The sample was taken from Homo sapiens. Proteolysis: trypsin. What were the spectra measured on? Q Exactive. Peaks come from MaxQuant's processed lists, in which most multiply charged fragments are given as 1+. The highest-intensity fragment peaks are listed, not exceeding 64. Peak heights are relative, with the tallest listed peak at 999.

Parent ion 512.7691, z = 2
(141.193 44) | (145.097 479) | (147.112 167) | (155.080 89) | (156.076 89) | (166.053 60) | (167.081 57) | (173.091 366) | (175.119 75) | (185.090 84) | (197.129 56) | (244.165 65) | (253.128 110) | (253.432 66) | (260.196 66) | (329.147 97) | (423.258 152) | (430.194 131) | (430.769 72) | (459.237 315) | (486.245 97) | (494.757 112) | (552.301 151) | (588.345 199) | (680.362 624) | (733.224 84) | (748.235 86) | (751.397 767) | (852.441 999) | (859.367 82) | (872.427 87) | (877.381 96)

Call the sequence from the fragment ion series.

The precursor has m/z 512.7691 and charge 2+, which gives a neutral mass of 1023.524 Da.

Starting from water plus a proton (19.018), the y series reads from the C-terminus:
y1 147.112: +128.094 = K
y2 260.196: +113.084 = L/I
y3 423.258: +163.062 = Y
y4 552.301: +129.043 = E
y5 680.362: +128.061 = Q
y6 751.397: +71.035 = A
y7 852.441: +101.044 = T
Subtract the last y ion from the whole peptide (MH+): 172.09 = a gap (could be A + T, in either order)

Partial sequence: [172.09]TAQEYLK. Any L could be I.

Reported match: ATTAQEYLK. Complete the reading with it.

172.09: AT, 172.085 by calculation
Total: 1023.524 Da calculated, 1023.524 Da from the precursor.

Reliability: 99%
Fragment assignments:
852.441 y(7)
751.397 y(6)
680.362 y(5)
145.097 a(2)
173.091 b(2)
147.112 y(1)
423.258 y(3)
552.301 y(4)
430.194 int(TAQE)
329.147 int(AQE)
155.080 b(2)-18
260.196 y(2)